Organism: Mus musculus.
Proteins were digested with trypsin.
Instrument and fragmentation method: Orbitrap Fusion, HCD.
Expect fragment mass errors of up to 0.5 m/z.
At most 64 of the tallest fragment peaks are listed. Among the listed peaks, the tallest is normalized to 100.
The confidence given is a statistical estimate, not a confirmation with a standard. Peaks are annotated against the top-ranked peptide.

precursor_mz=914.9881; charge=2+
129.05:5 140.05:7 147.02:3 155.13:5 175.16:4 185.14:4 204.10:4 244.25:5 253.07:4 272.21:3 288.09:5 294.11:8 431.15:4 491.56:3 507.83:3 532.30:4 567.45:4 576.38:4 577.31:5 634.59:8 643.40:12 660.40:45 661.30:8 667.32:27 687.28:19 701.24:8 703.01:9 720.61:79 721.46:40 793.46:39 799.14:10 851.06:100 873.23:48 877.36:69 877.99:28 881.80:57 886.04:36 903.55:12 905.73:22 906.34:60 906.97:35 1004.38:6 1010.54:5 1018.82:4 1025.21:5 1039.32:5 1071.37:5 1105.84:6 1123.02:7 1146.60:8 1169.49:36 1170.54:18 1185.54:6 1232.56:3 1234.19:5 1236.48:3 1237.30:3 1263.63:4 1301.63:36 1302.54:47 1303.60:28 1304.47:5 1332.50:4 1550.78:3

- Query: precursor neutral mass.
  1827.962 Da = 2 × (m/z − 1.00728).

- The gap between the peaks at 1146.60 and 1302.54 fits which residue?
  Subtraction gives 155.94, which matches the residue mass of arginine (R) (156.10).

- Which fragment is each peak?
    147.02 y1 +K
  244.25 y2 +P
  660.40 y5 +FIR
  903.55 y7 +KD
  1146.60 y9 +EN
  1302.54 y10 +R
  701.24 y11^2+ +V
  1169.49 b11
  793.46 b14^2+ +FIR
  129.05 y1-H2O
  643.40 y5-NH3
  906.34 p-H2O^2+
  906.97 p-NH3^2+
  661.30 y5 13C
  1170.54 b11 13C
  1303.60 y10 13C

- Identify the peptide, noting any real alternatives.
  GGPSEVRENKDFIRPK (prob. 0.99)

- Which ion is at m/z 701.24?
  At m/z 701.24 the ion is y11^2+, which denotes the last 11 residues (VRENKDFIRPK), charge 2+.

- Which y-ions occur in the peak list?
  y1, y2, y5, y7, y9, y10 and y11.

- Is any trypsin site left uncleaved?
  No cut occurred after R7 and K10, so the count is 2.